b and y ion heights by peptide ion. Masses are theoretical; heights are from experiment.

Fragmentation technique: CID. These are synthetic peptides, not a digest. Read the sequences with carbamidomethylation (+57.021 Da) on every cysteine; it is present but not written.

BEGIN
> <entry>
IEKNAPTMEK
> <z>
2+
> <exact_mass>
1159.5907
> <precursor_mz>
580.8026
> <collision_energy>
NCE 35
peak 243.134 10 = b2 | peak 276.155 4 = y2 | peak 371.229 5 = b3 |
peak 407.196 5 = y3 | peak 443.229 7 = b8 2+ | peak 459.739 100 = y8 2+ |
peak 485.272 19 = b4 | peak 507.750 5 = b9 2+ | peak 508.244 5 = y4 |
peak 524.261 27 = y9 2+ | peak 556.309 21 = b5 | peak 605.296 35 = y5 |
peak 653.362 2 = b6 | peak 676.333 32 = y6 | peak 754.409 2 = b7 |
peak 790.376 75 = y7 | peak 885.450 7 = b8 | peak 918.471 43 = y8 |
peak 1014.492 14 = b9 | peak 1047.514 2 = y9
END

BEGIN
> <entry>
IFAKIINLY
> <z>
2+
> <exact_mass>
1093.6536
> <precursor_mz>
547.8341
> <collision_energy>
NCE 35
peak 182.081 18 = y1 | peak 261.160 30 = b2 | peak 295.165 15 = y2 |
peak 332.197 6 = b3 | peak 400.755 11 = b7 2+ | peak 409.208 20 = y3 |
peak 457.297 34 = b8 2+ | peak 460.292 6 = b4 | peak 491.292 3 = y8 2+ |
peak 522.292 5 = y4 | peak 573.376 11 = b5 | peak 635.376 5 = y5 |
peak 686.460 64 = b6 | peak 763.471 10 = y6 | peak 800.503 53 = b7 |
peak 834.508 100 = y7 | peak 913.587 68 = b8 | peak 981.577 11 = y8
END

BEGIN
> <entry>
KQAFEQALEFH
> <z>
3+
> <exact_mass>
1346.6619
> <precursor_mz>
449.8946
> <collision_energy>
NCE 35
peak 156.077 3 = y1 | peak 257.161 2 = b2 | peak 273.140 30 = y4 2+ |
peak 303.145 26 = y2 | peak 308.658 12 = y5 2+ | peak 328.198 11 = b3 |
peak 366.687 41 = b6 2+ | peak 372.687 16 = y6 2+ | peak 402.206 68 = b7 2+ |
peak 432.188 62 = y3 | peak 437.209 8 = y7 2+ | peak 458.748 16 = b8 2+ |
peak 475.266 15 = b4 | peak 510.743 8 = y8 2+ | peak 523.269 8 = b9 2+ |
peak 545.272 100 = y4 | peak 546.261 32 = y9 2+ | peak 596.803 2 = b10 2+ |
peak 604.309 24 = b5 | peak 610.291 3 = y10 2+ | peak 616.309 62 = y5 |
peak 732.367 14 = b6 | peak 744.367 6 = y6 | peak 803.405 17 = b7
END

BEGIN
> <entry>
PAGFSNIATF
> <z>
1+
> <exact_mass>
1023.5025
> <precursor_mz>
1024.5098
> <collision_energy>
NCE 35
peak 373.187 9 = b4 | peak 451.255 2 = y4 | peak 460.219 11 = b5 |
peak 565.298 2 = y5 | peak 574.262 24 = b6 | peak 652.330 19 = y6 |
peak 687.346 100 = b7 | peak 758.383 46 = b8 | peak 799.398 1 = y7 |
peak 856.420 6 = y8 | peak 859.431 71 = b9 | peak 927.457 2 = y9
END

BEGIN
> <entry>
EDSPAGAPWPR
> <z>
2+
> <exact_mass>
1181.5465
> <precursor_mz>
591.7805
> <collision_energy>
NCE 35
peak 245.077 1 = b2 | peak 272.172 19 = y2 | peak 332.109 4 = b3 |
peak 426.230 32 = y8 2+ | peak 458.251 5 = y3 | peak 469.746 24 = y9 2+ |
peak 500.199 4 = b5 | peak 527.259 1 = y10 2+ | peak 555.304 100 = y4 |
peak 557.220 4 = b6 | peak 626.341 14 = y5 | peak 628.257 15 = b7 |
peak 683.362 31 = y6 | peak 754.399 5 = y7 | peak 851.452 23 = y8 |
peak 911.389 7 = b9 | peak 938.484 4 = y9
END

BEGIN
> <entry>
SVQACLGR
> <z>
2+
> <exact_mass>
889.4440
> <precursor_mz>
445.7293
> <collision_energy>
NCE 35
peak 175.119 2 = y1 | peak 187.108 16 = b2 | peak 232.140 13 = y2 |
peak 315.166 15 = b3 | peak 345.224 8 = y3 | peak 352.679 100 = y6 2+ |
peak 386.203 9 = b4 | peak 505.255 14 = y4 | peak 546.234 3 = b5 |
peak 576.292 38 = y5 | peak 659.318 5 = b6 | peak 704.351 57 = y6 |
peak 716.340 3 = b7
END

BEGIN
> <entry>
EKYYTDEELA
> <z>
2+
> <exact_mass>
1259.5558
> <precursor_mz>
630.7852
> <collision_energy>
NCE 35
peak 203.139 11 = y2 | peak 258.145 9 = b2 | peak 332.182 5 = y3 |
peak 343.163 4 = b5 2+ | peak 421.208 9 = b3 | peak 461.224 9 = y4 |
peak 465.198 5 = b7 2+ | peak 529.719 15 = b8 2+ | peak 566.264 40 = y9 2+ |
peak 576.251 14 = y5 | peak 584.271 35 = b4 | peak 586.261 100 = b9 2+ |
peak 677.299 32 = y6 | peak 685.319 18 = b5 | peak 800.346 13 = b6 |
peak 840.362 13 = y7 | peak 929.389 13 = b7 | peak 1003.425 24 = y8 |
peak 1058.431 55 = b8 | peak 1131.520 2 = y9 | peak 1171.515 6 = b9
END

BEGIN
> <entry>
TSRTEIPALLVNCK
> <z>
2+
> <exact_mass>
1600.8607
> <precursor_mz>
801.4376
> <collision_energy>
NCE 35
peak 307.143 30 = y2 | peak 345.188 5 = b3 | peak 393.211 2 = b7 2+ |
peak 409.234 1 = y7 2+ | peak 421.186 46 = y3 | peak 428.730 7 = b8 2+ |
peak 446.236 3 = b4 | peak 457.760 2 = y8 2+ | peak 485.272 17 = b9 2+ |
peak 514.302 3 = y9 2+ | peak 520.255 39 = y4 | peak 541.814 12 = b10 2+ |
peak 575.278 55 = b5 | peak 578.823 1 = y10 2+ | peak 591.348 7 = b11 2+ |
peak 629.347 4 = y11 2+ | peak 633.339 41 = y5 | peak 648.370 4 = b12 2+ |
peak 688.362 99 = b6 | peak 707.398 6 = y12 2+ | peak 728.385 23 = b13 2+ |
peak 746.423 21 = y6 | peak 750.914 6 = y13 2+ | peak 785.415 20 = b7 |
peak 817.460 4 = y7 | peak 856.452 30 = b8 | peak 914.513 99 = y8 |
peak 969.536 76 = b9 | peak 1027.597 22 = y9 | peak 1082.620 86 = b10 |
peak 1156.639 7 = y10 | peak 1181.689 100 = b11 | peak 1257.687 9 = y11 |
peak 1295.732 39 = b12 | peak 1455.762 10 = b13
END

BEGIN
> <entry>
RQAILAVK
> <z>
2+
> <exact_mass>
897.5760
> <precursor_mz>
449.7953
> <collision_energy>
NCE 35
peak 147.113 23 = y1 | peak 246.181 17 = y2 | peak 285.167 1 = b2 |
peak 291.690 4 = b5 2+ | peak 317.218 11 = y3 | peak 327.208 12 = b6 2+ |
peak 356.204 2 = b3 | peak 376.742 3 = b7 2+ | peak 430.302 8 = y4 |
peak 469.288 11 = b4 | peak 582.372 30 = b5 | peak 614.424 2 = y6 |
peak 653.409 84 = b6 | peak 742.482 5 = y7 | peak 752.478 100 = b7
END

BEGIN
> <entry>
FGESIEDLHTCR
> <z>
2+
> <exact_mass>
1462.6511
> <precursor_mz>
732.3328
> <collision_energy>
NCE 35
peak 334.140 7 = b3 | peak 335.150 13 = y2 | peak 421.172 7 = b4 |
peak 436.197 41 = y3 | peak 465.709 4 = y7 2+ | peak 514.738 4 = b9 2+ |
peak 522.251 9 = y8 2+ | peak 534.256 7 = b5 | peak 565.767 26 = y9 2+ |
peak 573.256 61 = y4 | peak 630.288 20 = y10 2+ | peak 645.277 7 = b11 2+ |
peak 658.799 33 = y11 2+ | peak 663.298 6 = b6 | peak 686.340 50 = y5 |
peak 778.325 13 = b7 | peak 801.367 56 = y6 | peak 891.409 11 = b8 |
peak 930.410 100 = y7 | peak 1028.468 35 = b9 | peak 1043.494 22 = y8 |
peak 1129.516 11 = b10 | peak 1130.526 24 = y9 | peak 1289.547 7 = b11 |
peak 1316.590 4 = y11
END

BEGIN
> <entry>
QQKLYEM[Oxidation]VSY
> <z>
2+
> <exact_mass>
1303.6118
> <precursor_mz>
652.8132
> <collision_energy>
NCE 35
peak 257.124 2 = b2 | peak 269.113 22 = y2 | peak 368.182 5 = y3 |
peak 469.226 2 = b7 2+ | peak 498.303 3 = b4 | peak 515.217 10 = y4 |
peak 518.760 18 = b8 2+ | peak 562.276 44 = b9 2+ | peak 644.260 100 = y5 |
peak 661.367 1 = b5 | peak 790.409 4 = b6 | peak 807.323 6 = y6 |
peak 920.407 12 = y7 | peak 937.445 4 = b7 | peak 1036.513 10 = b8 |
peak 1048.502 6 = y8 | peak 1123.545 1 = b9
END

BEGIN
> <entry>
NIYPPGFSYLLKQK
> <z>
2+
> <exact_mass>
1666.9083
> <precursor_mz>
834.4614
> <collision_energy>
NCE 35
peak 391.198 10 = b3 | peak 403.266 2 = y3 | peak 488.250 1 = b4 |
peak 516.350 2 = y4 | peak 542.313 2 = y9 2+ | peak 590.840 5 = y10 2+ |
peak 629.434 2 = y5 | peak 639.366 100 = y11 2+ | peak 642.325 1 = b6 |
peak 697.379 1 = b12 2+ | peak 720.898 63 = y12 2+ | peak 761.409 2 = b13 2+ |
peak 777.440 4 = y13 2+ | peak 789.393 5 = b7 | peak 792.498 2 = y6 |
peak 876.425 1 = b8 | peak 879.530 2 = y7 | peak 1026.598 1 = y8 |
peak 1083.620 2 = y9 | peak 1152.572 1 = b10 | peak 1180.672 12 = y10 |
peak 1265.656 3 = b11 | peak 1277.725 57 = y11 | peak 1393.751 2 = b12 |
peak 1440.789 5 = y12
END

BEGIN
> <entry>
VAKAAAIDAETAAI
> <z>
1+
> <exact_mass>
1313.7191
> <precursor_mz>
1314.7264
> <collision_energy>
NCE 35
peak 441.282 2 = b5 | peak 512.319 3 = b6 | peak 625.403 12 = b7 |
peak 740.430 15 = b8 | peak 811.467 10 = b9 | peak 940.510 20 = b10 |
peak 1041.557 26 = b11 | peak 1112.595 87 = b12 | peak 1144.621 6 = y12 |
peak 1183.632 100 = b13
END

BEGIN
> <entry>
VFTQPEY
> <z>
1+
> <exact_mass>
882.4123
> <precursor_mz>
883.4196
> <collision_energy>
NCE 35
peak 311.124 1 = y2 | peak 348.192 4 = b3 | peak 408.177 100 = y3 |
peak 476.250 26 = b4 | peak 536.235 6 = y4 | peak 573.303 4 = b5 |
peak 637.283 10 = y5 | peak 702.346 19 = b6
END